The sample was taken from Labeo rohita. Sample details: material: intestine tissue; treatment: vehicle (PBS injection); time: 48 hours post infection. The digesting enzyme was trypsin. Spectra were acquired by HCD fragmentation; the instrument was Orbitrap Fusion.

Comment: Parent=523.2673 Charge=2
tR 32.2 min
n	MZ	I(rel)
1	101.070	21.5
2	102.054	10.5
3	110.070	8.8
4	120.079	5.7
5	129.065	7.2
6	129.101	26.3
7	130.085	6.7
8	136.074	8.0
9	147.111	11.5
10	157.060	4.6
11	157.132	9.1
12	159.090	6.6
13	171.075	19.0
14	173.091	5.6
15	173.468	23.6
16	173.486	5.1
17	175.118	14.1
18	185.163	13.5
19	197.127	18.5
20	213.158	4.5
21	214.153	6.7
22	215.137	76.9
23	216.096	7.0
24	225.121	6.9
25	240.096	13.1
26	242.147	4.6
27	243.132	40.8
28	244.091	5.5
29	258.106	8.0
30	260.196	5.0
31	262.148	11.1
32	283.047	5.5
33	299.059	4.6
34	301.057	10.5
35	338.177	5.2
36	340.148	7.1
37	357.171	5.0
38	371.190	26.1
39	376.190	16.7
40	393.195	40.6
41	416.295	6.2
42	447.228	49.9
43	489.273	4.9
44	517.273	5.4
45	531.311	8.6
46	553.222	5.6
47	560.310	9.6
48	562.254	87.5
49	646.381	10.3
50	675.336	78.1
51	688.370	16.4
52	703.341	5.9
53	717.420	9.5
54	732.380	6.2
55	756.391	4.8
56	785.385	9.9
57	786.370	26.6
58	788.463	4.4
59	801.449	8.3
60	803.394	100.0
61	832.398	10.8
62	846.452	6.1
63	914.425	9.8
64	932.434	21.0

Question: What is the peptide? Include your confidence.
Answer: LEQLDANSR (prob. 0.99)

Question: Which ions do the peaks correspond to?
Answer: 101.070 is Q immonium, 102.054 is E immonium, 175.118 is y1, 214.153 is int(QL-CO), 215.137 is a2, 225.121 is b2-H2O, 240.096 is int(EQ-H2O), 242.147 is int(QL), 243.132 is b2, 258.106 is int(EQ), 262.148 is y2, 357.171 is int(QLD), 371.190 is b3, 376.190 is y3, 393.195 is y7-H2O^2+, 447.228 is y4, 562.254 is y5, 675.336 is y6, 785.385 is y7-H2O, 786.370 is y7-NH3, 803.394 is y7, 914.425 is y8-H2O, 932.434 is y8

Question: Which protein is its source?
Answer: Clathrin light chain (H4Q32_005477, A0ABQ8N0V8), residues 92 to 100.